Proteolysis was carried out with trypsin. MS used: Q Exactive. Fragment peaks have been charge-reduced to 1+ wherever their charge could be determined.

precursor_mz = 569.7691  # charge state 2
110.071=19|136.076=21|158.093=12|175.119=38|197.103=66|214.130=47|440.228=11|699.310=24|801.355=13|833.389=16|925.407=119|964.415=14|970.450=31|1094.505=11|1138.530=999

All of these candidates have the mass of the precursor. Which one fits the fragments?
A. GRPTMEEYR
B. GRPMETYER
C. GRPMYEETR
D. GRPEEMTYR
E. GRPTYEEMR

Option D, GRPEEMTYR. Count the b and y ions that match: 5 for A, 4 for B, 4 for C, 7 for D and 5 for E.

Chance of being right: 99%
Peaks accounted for: y1 = 175.119, y5 = 699.310, y7 = 925.407, b2 = 214.130, b4 = 440.228, b7 = 801.355, b8 = 964.415, y1-NH3 = 158.093, b2-NH3 = 197.103, prec = 1138.530, Imm-Y = 136.076